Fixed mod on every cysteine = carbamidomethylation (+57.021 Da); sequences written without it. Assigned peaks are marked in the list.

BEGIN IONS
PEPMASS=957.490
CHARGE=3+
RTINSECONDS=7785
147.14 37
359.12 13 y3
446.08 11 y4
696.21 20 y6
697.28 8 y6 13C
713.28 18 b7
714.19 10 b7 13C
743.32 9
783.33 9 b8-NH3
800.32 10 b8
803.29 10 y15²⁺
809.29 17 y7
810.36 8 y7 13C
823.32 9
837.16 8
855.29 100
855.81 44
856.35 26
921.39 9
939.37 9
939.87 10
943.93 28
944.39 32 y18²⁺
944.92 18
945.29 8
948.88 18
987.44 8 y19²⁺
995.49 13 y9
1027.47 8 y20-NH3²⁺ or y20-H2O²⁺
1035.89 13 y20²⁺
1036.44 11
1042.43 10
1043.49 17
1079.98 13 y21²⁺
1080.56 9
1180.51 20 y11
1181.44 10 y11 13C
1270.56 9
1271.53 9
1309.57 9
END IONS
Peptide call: DLAATQISPSPPSPSIQGQSVLSYSPSR, 90%
PTMs: none; Calculated mass: 2869.4458 Da; Backbone bonds with an ion: 11 of 27; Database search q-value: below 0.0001; Protein match: Transmembrane protein 209 (Tmem209, Q8BRG8); Protein positions: 119-146; Species: Mus musculus

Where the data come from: Organism: Mus musculus. The protease used was trypsin. How were the spectra acquired? On Orbitrap Fusion Lumos, using HCD. Fragments were measured at unit resolution, so match them within 0.5 m/z.